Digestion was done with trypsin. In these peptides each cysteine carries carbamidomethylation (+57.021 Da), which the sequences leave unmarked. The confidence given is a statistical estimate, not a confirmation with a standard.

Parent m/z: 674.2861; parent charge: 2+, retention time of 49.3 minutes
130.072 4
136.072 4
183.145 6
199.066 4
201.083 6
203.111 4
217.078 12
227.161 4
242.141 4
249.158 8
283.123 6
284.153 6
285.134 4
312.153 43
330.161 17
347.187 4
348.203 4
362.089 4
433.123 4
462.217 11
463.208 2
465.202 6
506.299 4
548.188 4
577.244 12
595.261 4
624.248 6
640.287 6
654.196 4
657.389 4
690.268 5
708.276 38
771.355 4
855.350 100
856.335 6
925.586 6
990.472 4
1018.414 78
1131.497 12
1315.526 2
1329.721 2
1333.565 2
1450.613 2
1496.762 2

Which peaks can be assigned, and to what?
347.187: y3; 462.217: y4; 577.244: y5; 708.276: y6; 855.350: y7; 1018.414: y8; 1131.497: y9; 217.078: b2; 330.161: b3; 640.287: b5; 690.268: y6-H2O; 199.066: b2-H2O; 312.153: b3-H2O; 201.083: int(AE); 136.072: imm(Y)

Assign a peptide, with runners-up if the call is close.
{"DTLYFMDDAEK": "99%"}

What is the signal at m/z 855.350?
m/z: 855.350 | Ion: y7 | Description: the last 7 residues (FMDDAEK), charge 1+

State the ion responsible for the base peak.
That peak, m/z 855.350, is y7: the last 7 residues (FMDDAEK), charge 1+.